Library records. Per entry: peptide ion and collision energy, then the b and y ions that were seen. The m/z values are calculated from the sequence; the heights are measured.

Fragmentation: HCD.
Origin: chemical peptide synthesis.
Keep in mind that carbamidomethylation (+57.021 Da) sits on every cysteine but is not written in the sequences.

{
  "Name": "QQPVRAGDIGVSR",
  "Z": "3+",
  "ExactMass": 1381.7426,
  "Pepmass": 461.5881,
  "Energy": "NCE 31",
  "mz_values": [175.1190, 209.6241, 257.1244, 262.1510, 266.1661, 352.1903, 361.2194, 418.2408, 465.7594, 515.2936, 531.3250, 563.8200, 609.3467, 627.8493, 646.3519, 703.3734, 774.4105],
  "intensity_values": [4, 1, 3, 3, 1, 1, 2, 15, 6, 4, 10, 100, 1, 3, 1, 1, 2],
  "ion": ["y1", "y4++", "b2", "y2", "y5++", "y7++", "y3", "y4", "y9++", "y10++", "y5", "y11++", "b5", "y12++", "y6", "y7", "y8"]
}

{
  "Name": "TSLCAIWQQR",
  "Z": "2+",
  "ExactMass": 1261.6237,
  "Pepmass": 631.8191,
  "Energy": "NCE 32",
  "mz_values": [175.1190, 189.0870, 302.1711, 303.1775, 365.7034, 431.2361, 462.2017, 481.2373, 533.2388, 537.7793, 617.3154, 646.3229, 730.3995, 801.4366, 832.4022, 961.4672, 1074.5513, 1161.5834],
  "intensity_values": [12, 19, 6, 13, 1, 25, 3, 7, 5, 2, 100, 2, 60, 90, 1, 98, 22, 3],
  "ion": ["y1", "b2", "b3", "y2", "y5++", "y3", "b4", "y7++", "b5", "y8++", "y4", "b6", "y5", "y6", "b7", "y7", "y8", "y9"]
}

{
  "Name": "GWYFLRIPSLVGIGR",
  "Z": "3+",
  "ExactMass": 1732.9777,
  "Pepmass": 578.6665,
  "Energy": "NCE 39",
  "mz_values": [175.1190, 232.1404, 244.1080, 251.1608, 345.2245, 399.7452, 402.2459, 407.1714, 412.2161, 456.2873, 501.3144, 517.2845, 534.3378, 554.2398, 560.8005, 590.8799, 614.3984, 664.4141, 667.3239, 701.4304, 745.9457, 798.4832, 823.4250, 911.5673, 936.5090, 1120.5939, 1233.6779],
  "intensity_values": [22, 8, 100, 1, 6, 4, 47, 6, 1, 1, 20, 1, 10, 1, 1, 23, 6, 55, 1, 8, 85, 30, 6, 8, 1, 2, 1],
  "ion": ["y1", "y2", "b2", "y5++", "y3", "y8++", "y4", "b3", "b6++", "y9++", "y5", "b8++", "y10++", "b4", "b9++", "y11++", "y6", "y12++", "b5", "y7", "y13++", "y8", "b6", "y9", "b7", "b9", "b10"]
}

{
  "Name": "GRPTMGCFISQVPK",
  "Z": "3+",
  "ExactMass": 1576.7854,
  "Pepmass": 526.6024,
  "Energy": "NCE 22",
  "mz_values": [147.1128, 244.1656, 300.6497, 336.2080, 343.2340, 380.6651, 409.7422, 412.2303, 454.1993, 471.2926, 489.7575, 510.7413, 543.2708, 554.2573, 558.3246, 600.2922, 618.2866, 667.8209, 671.4086, 760.3229, 818.4771, 907.3913],
  "intensity_values": [4, 42, 6, 12, 4, 36, 17, 3, 53, 6, 11, 39, 12, 5, 100, 20, 11, 20, 66, 36, 43, 40],
  "ion": ["y1", "y2", "b6++", "y6++", "y3", "b7++", "y7++", "b4", "b8++", "y4", "y8++", "b9++", "b5", "b10++", "y5", "b6", "b11++", "b12++", "y6", "b7", "y7", "b8"]
}

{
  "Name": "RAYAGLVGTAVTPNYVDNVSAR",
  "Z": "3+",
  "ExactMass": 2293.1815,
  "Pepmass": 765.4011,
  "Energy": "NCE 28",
  "mz_values": [175.1190, 246.1561, 333.1881, 366.2136, 394.7243, 432.2565, 445.2481, 480.7667, 519.2674, 530.3009, 546.2994, 567.7805, 580.8248, 618.3044, 632.3515, 661.3264, 731.4199, 760.3948, 767.9042, 788.4413, 889.4890, 923.4581, 960.5261, 1037.5011, 1059.5946, 1134.5538, 1160.6422, 1235.6014, 1334.6699],
  "intensity_values": [4, 2, 11, 12, 7, 2, 18, 14, 3, 12, 12, 77, 42, 37, 21, 23, 18, 24, 3, 12, 12, 16, 48, 11, 25, 100, 29, 32, 10],
  "ion": ["y1", "y2", "y3", "b7++", "b8++", "y4", "b9++", "b10++", "b5", "b11++", "y5", "y10++", "b12++", "y11++", "b6", "y6", "b7", "y7", "b15++", "b8", "b9", "y8", "b10", "y9", "b11", "y10", "b12", "y11", "y12"]
}

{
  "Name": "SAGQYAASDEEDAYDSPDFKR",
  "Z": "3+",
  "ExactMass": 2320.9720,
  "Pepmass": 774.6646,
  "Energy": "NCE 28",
  "mz_values": [159.0764, 175.1190, 216.0979, 303.2139, 344.1565, 450.2823, 507.2198, 549.7643, 578.2569, 607.2778, 649.2940, 662.3621, 736.3204, 736.3260, 749.3940, 793.8339, 837.3499, 864.4210, 872.8685, 908.3870, 989.9187, 1027.4844, 1074.4375, 1082.4587, 1098.5215, 1213.5483, 1342.5909],
  "intensity_values": [36, 18, 10, 5, 21, 6, 17, 4, 9, 6, 6, 17, 8, 8, 29, 15, 52, 27, 83, 100, 93, 19, 8, 25, 15, 10, 6],
  "ion": ["b2", "y1", "b3", "y2", "b4", "y3", "b5", "y9++", "b6", "y10++", "b7", "y5", "y12++", "b8", "y6", "y13++", "y14++", "y7", "y15++", "y16++", "y17++", "y8", "b20++", "y19++", "y9", "y10", "y11"]
}

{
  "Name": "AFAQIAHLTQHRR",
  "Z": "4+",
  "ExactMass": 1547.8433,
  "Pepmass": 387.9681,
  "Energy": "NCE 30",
  "mz_values": [175.1190, 219.1128, 316.5143, 340.1933, 349.1963, 370.1979, 377.8880, 405.7383, 444.2532, 474.2677, 509.7863, 566.3283, 630.3576, 665.8762, 697.3853],
  "intensity_values": [23, 20, 8, 8, 9, 2, 6, 16, 8, 37, 96, 100, 30, 16, 3],
  "ion": ["y1", "b2", "y7+++", "y8+++", "y5++", "b7++", "y9+++", "y6++", "y11+++", "y7++", "y8++", "y9++", "y10++", "y11++", "y5"]
}

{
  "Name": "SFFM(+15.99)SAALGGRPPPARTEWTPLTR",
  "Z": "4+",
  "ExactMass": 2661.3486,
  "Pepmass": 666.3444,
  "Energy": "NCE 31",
  "mz_values": [175.1190, 235.1077, 382.1761, 529.2115, 597.9919, 635.6866, 659.3657, 683.0447, 712.0554, 761.0672, 761.4122, 810.0900],
  "intensity_values": [5, 26, 9, 2, 6, 5, 17, 18, 100, 68, 76, 70],
  "ion": ["y1", "b2", "b3", "b4", "y16+++", "y17+++", "y18+++", "y19+++", "y20+++", "y21+++", "y13++", "y22+++"]
}

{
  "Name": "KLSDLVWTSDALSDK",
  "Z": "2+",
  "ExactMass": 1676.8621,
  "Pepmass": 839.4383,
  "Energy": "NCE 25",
  "mz_values": [147.1128, 242.1863, 262.1397, 329.2183, 349.1718, 444.2453, 462.2558, 533.2930, 557.3293, 608.8140, 648.3199, 656.3978, 735.3519, 766.3856, 836.3996, 842.4771, 943.5247, 1022.4789, 1030.5568, 1121.5474, 1145.5837, 1216.6208, 1234.6313, 1329.7048, 1349.6583, 1416.7369, 1436.6903, 1531.7639, 1549.7744],
  "intensity_values": [15, 16, 11, 6, 25, 32, 10, 24, 22, 2, 5, 62, 21, 2, 48, 21, 8, 100, 2, 44, 17, 10, 25, 13, 9, 4, 46, 10, 19],
  "ion": ["y1", "b2", "y2", "b3", "y3", "b4", "y4", "y5", "b5", "b11++", "y6", "b6", "y7", "b14++", "y8", "b7", "b8", "y9", "b9", "y10", "b10", "b11", "y11", "b12", "y12", "b13", "y13", "b14", "y14"]
}

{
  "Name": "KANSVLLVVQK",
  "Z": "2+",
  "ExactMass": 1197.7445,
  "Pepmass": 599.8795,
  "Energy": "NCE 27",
  "mz_values": [147.1128, 200.1394, 275.1714, 363.7291, 374.2398, 413.2633, 473.3082, 500.2827, 586.3923, 613.3668, 699.4763, 726.4509, 798.5447, 825.5193, 885.5768, 924.5877, 999.6197, 1052.6462, 1070.6569],
  "intensity_values": [47, 20, 59, 8, 55, 13, 28, 13, 26, 26, 62, 50, 10, 100, 30, 69, 76, 37, 83],
  "ion": ["y1", "b2", "y2", "b7++", "y3", "b8++", "y4", "b5", "y5", "b6", "y6", "b7", "y7", "b8", "y8", "b9", "y9", "b10", "y10"]
}

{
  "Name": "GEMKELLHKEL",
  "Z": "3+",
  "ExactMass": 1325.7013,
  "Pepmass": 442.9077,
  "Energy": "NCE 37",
  "mz_values": [132.1019, 187.0713, 261.1445, 263.6528, 318.1118, 320.1949, 389.2395, 446.2068, 505.3057, 526.2984, 533.7893, 575.2494, 639.3824, 688.3334, 801.4175, 881.5091, 938.4764, 1009.6041],
  "intensity_values": [53, 80, 10, 23, 7, 10, 65, 15, 20, 100, 9, 63, 23, 32, 10, 23, 9, 10],
  "ion": ["y1", "b2", "y2", "y4++", "b3", "y5++", "y3", "b4", "y8++", "y4", "b9++", "b5", "y5", "b6", "b7", "y7", "b8", "y8"]
}

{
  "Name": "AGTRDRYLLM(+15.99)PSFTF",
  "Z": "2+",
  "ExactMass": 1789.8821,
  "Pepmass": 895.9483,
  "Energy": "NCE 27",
  "mz_values": [166.0863, 267.1339, 386.2146, 414.2024, 501.2344, 501.2416, 597.3084, 598.2871, 657.3427, 689.3508, 762.8850, 813.4089, 1290.6552, 1290.6624],
  "intensity_values": [13, 25, 14, 12, 100, 100, 60, 92, 18, 17, 23, 69, 41, 41],
  "ion": ["y1", "y2", "b4", "y3", "y4", "b5", "b10++", "y5", "b6", "b12++", "b13++", "b14++", "y10", "b11"]
}